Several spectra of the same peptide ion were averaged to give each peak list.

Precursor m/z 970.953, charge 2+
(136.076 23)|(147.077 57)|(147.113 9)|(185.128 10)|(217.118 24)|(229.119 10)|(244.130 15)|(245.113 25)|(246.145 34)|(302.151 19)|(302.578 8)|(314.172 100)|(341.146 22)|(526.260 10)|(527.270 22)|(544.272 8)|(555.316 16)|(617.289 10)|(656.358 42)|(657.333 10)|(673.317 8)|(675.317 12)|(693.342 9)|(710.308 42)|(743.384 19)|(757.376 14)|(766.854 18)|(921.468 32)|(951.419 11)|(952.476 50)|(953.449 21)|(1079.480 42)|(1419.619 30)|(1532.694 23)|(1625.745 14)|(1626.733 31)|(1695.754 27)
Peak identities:
147.077  y1
246.145  y2
185.128  b2
951.419  b10
1079.480  b12
1419.619  b16
710.308  b16(2+)
1532.694  b17
766.854  b17(2+)
1695.754  b18
229.119  y2-NH3
341.146  int PAGD
617.289  int PAGDLY
136.076  imm. Y
Putative peptide: LAGEGEAGEHGAPAGDLYVQ (very likely)
PTMs: none; Formula: C83H125N23O31; Calculated monoisotopic mass: 1939.8912 Da; Intensity explained: 41%; Bond coverage: 7 of 19; Order taken from the database: L1-A2, G3-H10, G11-A12, P13-D16

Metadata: The origin of the sample is Escherichia coli. The technique used to fragment the peptides was HCD.